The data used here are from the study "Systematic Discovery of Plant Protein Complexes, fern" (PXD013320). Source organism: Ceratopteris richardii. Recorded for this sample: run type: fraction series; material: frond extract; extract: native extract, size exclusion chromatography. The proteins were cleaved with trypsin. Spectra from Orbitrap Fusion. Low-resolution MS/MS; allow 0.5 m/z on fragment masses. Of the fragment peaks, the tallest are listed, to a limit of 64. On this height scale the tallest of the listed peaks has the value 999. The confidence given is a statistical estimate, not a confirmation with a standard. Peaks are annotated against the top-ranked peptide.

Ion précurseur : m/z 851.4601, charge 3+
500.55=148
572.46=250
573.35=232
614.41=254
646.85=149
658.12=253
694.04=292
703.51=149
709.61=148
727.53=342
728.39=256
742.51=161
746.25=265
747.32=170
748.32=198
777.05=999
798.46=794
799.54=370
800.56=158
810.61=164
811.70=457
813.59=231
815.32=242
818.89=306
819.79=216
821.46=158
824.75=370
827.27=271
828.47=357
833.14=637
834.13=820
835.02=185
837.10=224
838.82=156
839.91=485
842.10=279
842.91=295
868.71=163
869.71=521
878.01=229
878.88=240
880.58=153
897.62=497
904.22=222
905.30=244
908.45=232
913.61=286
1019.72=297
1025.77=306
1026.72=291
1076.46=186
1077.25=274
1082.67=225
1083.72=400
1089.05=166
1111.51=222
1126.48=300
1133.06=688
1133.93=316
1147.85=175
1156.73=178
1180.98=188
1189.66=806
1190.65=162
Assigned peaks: 500.55 is y4, 614.41 is y5, 727.53 is y6, 798.46 is y7, 799.54 is y7 isotope, 828.47 is b16++, 878.01 is b17++, 880.58 is y8-NH3, 897.62 is y8, 913.61 is b18++, 1025.77 is y9, 1082.67 is y10, 1133.06 is b22++, 1189.66 is b23++
Proposed sequence: LKENPNGAELSSETGQVALNVLIR
Chance of being right: 0.99
Next best: none
PTMs: none
Elemental formula: C109H186N32O38
Mass error: -0.8 ppm
Matched intensity: 28%
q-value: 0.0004
From protein: Uncharacterized protein (KP509_21G072300, A0A8T2SBT5)
Protein's organism: Ceratopteris richardii
Residues whose order the peaks leave open: L1-T14, V21-L22